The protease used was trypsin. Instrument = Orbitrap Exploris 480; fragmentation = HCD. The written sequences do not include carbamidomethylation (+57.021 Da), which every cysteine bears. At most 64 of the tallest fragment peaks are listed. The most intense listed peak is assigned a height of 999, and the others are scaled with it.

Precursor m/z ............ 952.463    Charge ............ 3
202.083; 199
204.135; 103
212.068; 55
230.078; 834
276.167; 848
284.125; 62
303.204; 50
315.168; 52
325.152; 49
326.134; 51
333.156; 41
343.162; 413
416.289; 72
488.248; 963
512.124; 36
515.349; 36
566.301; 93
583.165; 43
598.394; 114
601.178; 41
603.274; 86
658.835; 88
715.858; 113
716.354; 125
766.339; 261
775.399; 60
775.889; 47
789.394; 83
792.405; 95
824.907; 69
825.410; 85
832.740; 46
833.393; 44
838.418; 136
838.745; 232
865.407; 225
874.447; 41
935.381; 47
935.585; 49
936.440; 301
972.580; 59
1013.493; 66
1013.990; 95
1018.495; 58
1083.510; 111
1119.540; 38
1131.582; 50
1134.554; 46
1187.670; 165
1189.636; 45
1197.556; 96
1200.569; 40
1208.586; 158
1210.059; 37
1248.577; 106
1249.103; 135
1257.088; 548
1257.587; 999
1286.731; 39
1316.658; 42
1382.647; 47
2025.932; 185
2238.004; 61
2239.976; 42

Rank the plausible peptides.
NDIPPQSRPEPELGQNFAVYDPDTR
Estimated confidence: 99%
Next best: nothing close

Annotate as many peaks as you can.
202.08: a2+, 212.07: b2-H2O+, 230.08: b2+, 276.17: y2+, 315.17: a3+, 325.15: b3-H2O+, 326.13: b3-NH3+, 333.16: int NFA, 343.16: b3+, 488.25: y4+, 603.27: y5+, 766.34: y6+, 865.41: y7+, 936.44: y8+, 1083.51: y9+, 1134.55: b10+, 1197.56: y10+, 1208.59: y21++, 1382.65: y12+